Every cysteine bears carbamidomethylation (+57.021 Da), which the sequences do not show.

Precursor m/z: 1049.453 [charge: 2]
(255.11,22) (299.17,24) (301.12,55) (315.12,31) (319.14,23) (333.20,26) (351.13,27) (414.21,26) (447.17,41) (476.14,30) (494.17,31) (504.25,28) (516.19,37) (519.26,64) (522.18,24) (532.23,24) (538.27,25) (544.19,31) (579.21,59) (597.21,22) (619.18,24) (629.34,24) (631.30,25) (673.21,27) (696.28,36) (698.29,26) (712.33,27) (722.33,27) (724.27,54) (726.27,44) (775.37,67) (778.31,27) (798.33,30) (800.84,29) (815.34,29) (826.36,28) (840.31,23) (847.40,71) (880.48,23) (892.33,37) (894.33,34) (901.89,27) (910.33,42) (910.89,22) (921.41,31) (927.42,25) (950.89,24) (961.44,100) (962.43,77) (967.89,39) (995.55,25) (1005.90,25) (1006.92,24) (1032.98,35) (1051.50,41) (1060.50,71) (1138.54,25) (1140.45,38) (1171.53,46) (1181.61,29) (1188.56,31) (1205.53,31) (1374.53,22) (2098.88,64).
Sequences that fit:
#1 MEWNYDAQVN[Deamidated]AQQWADK | 55%
#2 MEWNYDAQVNAQQ[Deamidated]WADK | 20%
#3 MEWNYDAQVNAQ[Deamidated]QWADK | 10%
#4 something unlisted | 15%
Too few site-determining ions to place the modification firmly.
Protein: Cysteine-rich secretory protein 1 (Crisp1, Q03401)
Measured neutral mass: 2096.891 Da
Explained peaks for the first candidate: 299.17 is int AQV, 447.17 is b3, 519.26 is y4, 724.27 is b5, 775.37 is y6, 826.36 is y14 2+, 892.33 is b7-H2O, 910.33 is b7, 910.89 is y15-NH3 2+, 961.44 is y8, 1060.50 is y9, 1171.53 is y10-NH3, 1188.56 is y10

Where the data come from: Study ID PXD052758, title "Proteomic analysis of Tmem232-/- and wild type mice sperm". The sample is from Mus musculus. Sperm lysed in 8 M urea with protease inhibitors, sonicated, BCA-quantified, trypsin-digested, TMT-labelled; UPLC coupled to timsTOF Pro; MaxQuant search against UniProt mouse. Digested with trypsin. Tandem mass spectra were obtained on timsTOF Pro. Fragment peaks have been charge-reduced to 1+ wherever their charge could be determined.